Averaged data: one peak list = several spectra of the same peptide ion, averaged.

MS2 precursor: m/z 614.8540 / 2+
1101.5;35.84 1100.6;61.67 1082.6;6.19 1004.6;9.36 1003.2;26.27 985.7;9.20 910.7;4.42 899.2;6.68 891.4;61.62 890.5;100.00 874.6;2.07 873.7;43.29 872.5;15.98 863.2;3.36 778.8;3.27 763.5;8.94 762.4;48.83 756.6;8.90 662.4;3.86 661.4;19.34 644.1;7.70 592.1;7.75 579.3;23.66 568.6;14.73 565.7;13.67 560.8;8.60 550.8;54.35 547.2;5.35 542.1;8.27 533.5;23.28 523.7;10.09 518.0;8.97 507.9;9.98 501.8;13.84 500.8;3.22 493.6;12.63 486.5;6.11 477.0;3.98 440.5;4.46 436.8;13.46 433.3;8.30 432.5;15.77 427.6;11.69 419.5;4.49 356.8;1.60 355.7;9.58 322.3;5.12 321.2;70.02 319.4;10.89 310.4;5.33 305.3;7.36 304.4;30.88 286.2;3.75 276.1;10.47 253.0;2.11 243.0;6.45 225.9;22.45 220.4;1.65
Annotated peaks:
ion	m/z
y3 +SGR	319.4
y4 +L	432.5
y5 +T	533.5
y6 +Q	661.4
y7 +T	762.4
y8 +Q	890.5
y10 +PI	1100.6
y10++	550.8
b5	568.6
b8 +QTL	910.7
y8-H2O	872.5
y10-H2O	1082.6
b3-H2O	321.2
y6 isotope	662.4
y7 isotope	763.5
y8 isotope	891.4
y10 isotope	1101.5
Possible peptides:
1) KPIQTQTLSGR [99%]
PTMs: none | Calculated monoisotopic mass: 1227.6935 Da | Intensity explained: 58% | Backbone bonds with an ion: 7 of 10 | From protein: DNA-directed RNA polymerase III subunit rpc5 (rpc37, O74883)

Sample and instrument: The origin of the sample is Schizosaccharomyces pombe. MS/MS fragmentation: CID. Low-resolution MS/MS; allow 0.5 m/z on fragment masses.